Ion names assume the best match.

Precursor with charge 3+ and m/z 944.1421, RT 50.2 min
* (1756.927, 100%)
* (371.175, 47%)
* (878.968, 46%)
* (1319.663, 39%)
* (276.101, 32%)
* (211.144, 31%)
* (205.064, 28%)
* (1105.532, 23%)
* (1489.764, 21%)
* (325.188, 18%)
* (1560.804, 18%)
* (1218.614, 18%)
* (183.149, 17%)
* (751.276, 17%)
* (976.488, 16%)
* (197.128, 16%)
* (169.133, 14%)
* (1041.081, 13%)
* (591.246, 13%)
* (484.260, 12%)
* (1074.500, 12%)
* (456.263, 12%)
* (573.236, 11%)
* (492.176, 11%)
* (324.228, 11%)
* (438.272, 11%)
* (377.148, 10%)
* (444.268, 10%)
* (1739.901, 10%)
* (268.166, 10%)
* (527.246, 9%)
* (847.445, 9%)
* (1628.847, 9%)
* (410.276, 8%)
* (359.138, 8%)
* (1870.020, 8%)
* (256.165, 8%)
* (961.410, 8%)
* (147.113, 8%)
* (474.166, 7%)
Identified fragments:
m/z 147.11: y1 +K
m/z 847.45: y7
m/z 976.49: y8 +E
m/z 1105.53: y9 +E
m/z 1218.61: y10 +L
m/z 1319.66: y11 +T
m/z 1489.76: y13 +GI
m/z 1560.80: y14 +A
m/z 1756.93: y16 +PV
m/z 878.97: y16^2
m/z 1870.02: y17 +I
m/z 205.06: b2 +M[Oxidation]G
m/z 276.10: b3 +A
m/z 377.15: b4 +T
m/z 492.18: b5 +D
m/z 591.25: b6 +V
m/z 751.28: b7 +C[Carbamidomethyl]
m/z 961.41: b9 +PL
m/z 1074.50: b10 +I
m/z 1739.90: y16-NH3
m/z 359.14: b4-H2O
m/z 474.17: b5-H2O
m/z 527.25: b6-CH4SO
m/z 573.24: b6-H2O
m/z 169.13: int PV-CO
m/z 183.15: int PL-CO
m/z 197.13: int PV
m/z 211.14: int PL
m/z 268.17: int PVA
m/z 324.23: int PLI
m/z 325.19: int PVAG
m/z 371.18: int C[Carbamidomethyl]PL
m/z 438.27: int PVAGI
m/z 484.26: int C[Carbamidomethyl]PLI
Sequence: M[Oxidation]GATDVC[Carbamidomethyl]PLIPVAGITLEEC[Carbamidomethyl]AELARK
Reliability: secure, 99%
Calculated monoisotopic mass: 2829.4075 Da
Mass error: -1.1 ppm
Bonds covered: 16 of 25
Order taken from the database: M1-G2, P8-L9, P11-V12, G14-I15, C20-R25

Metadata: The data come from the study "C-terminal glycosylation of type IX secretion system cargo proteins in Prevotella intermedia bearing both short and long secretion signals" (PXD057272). Sample source (organism): Prevotella intermedia ATCC 25611 = DSM 20706. Experimental condition: strain: ATCC 25611; medium: brain-heart infusion and tryptic soy broth with hemin, vitamin K and cysteine; time: 24 h growth. The protease here was trypsin. The mass spectrometer used for acquisition was Orbitrap Fusion Lumos.